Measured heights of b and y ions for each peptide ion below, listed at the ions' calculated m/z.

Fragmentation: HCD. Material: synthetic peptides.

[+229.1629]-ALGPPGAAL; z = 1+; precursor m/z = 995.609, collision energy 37
203.139 2 y2
301.207 100 b1
331.198 1 y4
414.291 64 b2
428.250 25 y5
471.313 89 b3
525.303 67 y6
568.366 13 b4
582.325 5 y7
722.440 14 b6
793.477 13 b7
864.514 5 b8

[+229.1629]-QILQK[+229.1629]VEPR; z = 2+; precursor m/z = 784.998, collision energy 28
175.119 8 y1
272.172 100 y2
358.229 17 b1
401.214 3 y3
471.313 11 b2
493.303 3 y6²⁺
500.283 4 y4
535.360 3 b5²⁺
584.397 7 b3
584.895 3 b6²⁺
606.387 4 y8²⁺
649.416 13 b7²⁺
697.942 3 b8²⁺
857.541 5 y5
985.599 6 y6
1098.683 9 y7
1168.782 4 b6
1211.767 7 y8
1297.824 38 b7

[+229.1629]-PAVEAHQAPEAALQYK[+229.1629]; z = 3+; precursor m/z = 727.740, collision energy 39
376.276 46 y1
398.260 18 b2
417.737 45 b6²⁺
481.766 74 b7²⁺
497.328 22 b3
517.285 33 b8²⁺
539.339 49 y2
565.811 2 b9²⁺
574.829 2 y8²⁺
626.371 70 b4
630.333 9 b10²⁺
665.851 7 b11²⁺
667.398 31 y3
697.408 100 b5
701.370 4 b12²⁺
780.482 21 y4
834.467 25 b6
851.519 18 y5
922.556 9 y6
962.526 11 b7
1033.563 7 b8
1051.599 4 y7
1148.651 16 y8
1219.688 4 y9

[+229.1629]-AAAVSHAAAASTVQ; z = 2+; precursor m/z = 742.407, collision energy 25
147.076 14 y1
246.145 12 y2
301.207 2 b1
347.193 2 y3
419.243 14 b7²⁺
434.225 5 y4
443.282 2 b3
454.761 31 b8²⁺
490.280 69 b9²⁺
505.262 5 y5
525.798 100 b10²⁺
542.350 7 b4
569.314 59 b11²⁺
576.299 5 y6
619.838 42 b12²⁺
629.382 5 b5
669.372 41 b13²⁺
766.441 10 b6
837.478 14 b7
908.515 14 b8
979.552 14 b9
1050.589 12 b10
1137.621 3 b11
1183.607 2 y13
1238.669 5 b12
1337.737 2 b13

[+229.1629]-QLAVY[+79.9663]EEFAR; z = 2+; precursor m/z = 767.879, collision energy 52
175.119 75 y1
246.156 16 y2
358.229 100 b1
393.224 16 y3
471.313 52 b2
522.267 7 y4
542.350 60 b3
641.418 20 b4
651.310 1 y5
884.448 2 b5

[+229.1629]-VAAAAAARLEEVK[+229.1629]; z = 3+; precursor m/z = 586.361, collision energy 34
329.239 42 b1
376.276 42 y1
400.276 19 b2
456.285 41 b8²⁺
471.313 14 b3
475.344 41 y2
501.811 4 y6²⁺
512.827 5 b9²⁺
537.329 4 y7²⁺
542.350 18 b4
572.848 5 y8²⁺
577.348 49 b10²⁺
604.387 49 y3
608.367 8 y9²⁺
613.387 37 b5
641.869 44 b11²⁺
643.885 16 y10²⁺
679.404 25 y11²⁺
684.424 27 b6
691.404 11 b12²⁺
714.922 100 y12²⁺
733.429 28 y4
755.461 11 b7
846.513 24 y5

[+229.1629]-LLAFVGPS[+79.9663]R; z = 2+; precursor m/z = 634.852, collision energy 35
175.119 43 y1
343.254 95 b1
456.338 64 b2
496.192 12 y4
527.375 66 b3
674.444 100 b4
773.512 79 b5
830.534 71 b6
1094.585 8 b8

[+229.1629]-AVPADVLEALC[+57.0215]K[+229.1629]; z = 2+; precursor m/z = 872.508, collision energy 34
301.207 43 b1
376.276 12 y1
400.276 100 b2
536.306 17 y2
568.366 4 b4
649.390 10 y3
672.873 4 y10²⁺
683.393 25 b5
720.428 16 y4
722.408 3 y11²⁺
782.461 6 b6
849.470 9 y5
895.545 5 b7
962.554 8 y6
1024.588 6 b8
1061.623 11 y7
1095.625 4 b9
1176.650 3 y8
1208.709 3 b10
1247.687 2 y9
1344.740 33 y10
1443.808 3 y11

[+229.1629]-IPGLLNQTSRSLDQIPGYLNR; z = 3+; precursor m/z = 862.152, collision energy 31
343.254 55 b1
719.383 18 y6
812.965 45 b13²⁺
933.536 9 b15²⁺
960.526 36 y8
1121.601 100 y20²⁺

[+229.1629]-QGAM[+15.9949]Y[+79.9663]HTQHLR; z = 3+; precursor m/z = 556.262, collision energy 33
175.119 100 y1
288.203 35 y2
358.229 9 b1
396.217 31 y6²⁺
425.262 44 y3
486.287 24 b3
507.209 41 b6²⁺
517.732 18 y7²⁺
553.320 71 y4
557.733 21 b7²⁺
621.762 14 b8²⁺
633.323 23 b4
654.368 98 y5
690.292 27 b9²⁺
746.834 34 b10²⁺
791.427 16 y6
876.352 14 b5

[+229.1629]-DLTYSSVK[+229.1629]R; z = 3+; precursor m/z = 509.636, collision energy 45
175.119 90 y1
266.692 3 y2²⁺
316.226 4 y3²⁺
345.197 100 b1
359.742 5 y4²⁺
403.258 4 y5²⁺
458.281 64 b2
484.790 7 y6²⁺
535.314 9 y7²⁺
559.329 81 b3
591.856 20 y8²⁺
676.895 9 b8²⁺
718.477 5 y4
722.392 21 b4
805.509 11 y5
809.424 17 b5
896.456 13 b6
968.573 10 y6
995.525 4 b7
1069.620 7 y7

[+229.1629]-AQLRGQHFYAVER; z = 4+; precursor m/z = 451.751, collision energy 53
175.119 100 y1
301.207 52 b1
304.162 16 y2
349.729 44 b4²⁺
378.240 16 b5²⁺
403.230 16 y3
429.266 80 b2
442.269 24 b6²⁺
474.267 32 y4
510.799 4 b7²⁺
542.350 24 b3
637.330 16 y5
755.473 8 b5
883.531 4 b6